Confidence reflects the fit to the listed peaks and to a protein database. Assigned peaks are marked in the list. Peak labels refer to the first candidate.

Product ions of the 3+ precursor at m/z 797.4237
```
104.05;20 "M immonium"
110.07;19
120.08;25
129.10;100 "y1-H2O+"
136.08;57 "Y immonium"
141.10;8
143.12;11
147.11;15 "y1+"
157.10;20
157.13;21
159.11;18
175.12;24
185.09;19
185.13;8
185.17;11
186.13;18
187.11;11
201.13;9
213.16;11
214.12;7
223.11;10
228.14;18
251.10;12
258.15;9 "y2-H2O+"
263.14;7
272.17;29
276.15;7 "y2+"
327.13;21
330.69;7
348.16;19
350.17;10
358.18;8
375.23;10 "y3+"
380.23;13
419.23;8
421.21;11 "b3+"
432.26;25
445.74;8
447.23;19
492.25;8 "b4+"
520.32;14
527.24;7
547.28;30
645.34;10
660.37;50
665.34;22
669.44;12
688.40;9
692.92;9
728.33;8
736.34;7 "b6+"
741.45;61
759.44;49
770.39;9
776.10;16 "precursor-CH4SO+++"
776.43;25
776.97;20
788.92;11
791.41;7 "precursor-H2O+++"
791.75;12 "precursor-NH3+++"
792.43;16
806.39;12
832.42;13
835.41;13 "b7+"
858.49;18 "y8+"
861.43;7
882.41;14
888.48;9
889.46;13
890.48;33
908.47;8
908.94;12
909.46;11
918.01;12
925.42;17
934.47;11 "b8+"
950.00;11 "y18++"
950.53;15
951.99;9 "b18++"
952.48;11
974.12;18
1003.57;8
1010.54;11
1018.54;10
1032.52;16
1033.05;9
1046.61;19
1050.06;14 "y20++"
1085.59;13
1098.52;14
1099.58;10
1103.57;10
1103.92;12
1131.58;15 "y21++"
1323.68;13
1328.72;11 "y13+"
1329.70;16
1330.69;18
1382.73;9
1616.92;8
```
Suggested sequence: KYEAPM(ox)VVKGADLNGLAELVEK, probability 0.90
PTMs: oxidation on M6 | Theoretical neutral mass: 2389.2563 Da | Precursor mass error: -2.9 ppm | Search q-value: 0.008

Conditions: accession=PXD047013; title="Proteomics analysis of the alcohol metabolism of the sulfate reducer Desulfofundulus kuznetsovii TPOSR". The sample under study is from Desulfofundulus sp. TPOSR. Protein digestion was performed with trypsin. Mass spectrometer Orbitrap Exploris 480, fragmentation HCD.